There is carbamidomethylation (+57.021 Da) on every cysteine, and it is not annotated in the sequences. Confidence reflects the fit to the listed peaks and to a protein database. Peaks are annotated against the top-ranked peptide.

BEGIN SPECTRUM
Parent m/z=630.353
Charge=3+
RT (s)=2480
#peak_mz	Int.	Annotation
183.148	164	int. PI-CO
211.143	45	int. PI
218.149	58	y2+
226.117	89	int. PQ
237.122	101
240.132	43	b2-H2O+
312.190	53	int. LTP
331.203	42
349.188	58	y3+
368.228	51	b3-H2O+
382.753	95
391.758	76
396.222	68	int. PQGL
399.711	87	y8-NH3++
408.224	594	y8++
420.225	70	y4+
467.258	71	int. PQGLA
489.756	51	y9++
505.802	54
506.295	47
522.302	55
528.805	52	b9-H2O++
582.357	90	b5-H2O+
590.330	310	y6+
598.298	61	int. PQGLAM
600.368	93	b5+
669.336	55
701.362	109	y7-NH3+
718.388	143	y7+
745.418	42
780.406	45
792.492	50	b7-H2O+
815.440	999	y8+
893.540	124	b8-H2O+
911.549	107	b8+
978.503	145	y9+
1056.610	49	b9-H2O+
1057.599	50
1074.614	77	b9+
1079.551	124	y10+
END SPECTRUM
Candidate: EKKLTPITYPQGLAMAK
Reliability: very high, 99%
Modified residues: none
Intensity explained: 86%
Bond coverage: 9 of 16
Organism: Mus musculus
Observed mass: 1888.037 Da
Order taken from the database: E1-T5, P6-I7, G12-L13, A16-K17

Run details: The biological source of the sample is Mus musculus. Recorded for this sample: material: neutrophils; treatment: fMLP; bait GST-Rac1-G15A; extract: GST-Rac1-G15A pull-down, high-pH reversed-phase fractions. Proteins were digested with trypsin. Fragmentation was carried out by HCD, with Orbitrap Fusion Lumos as the instrument.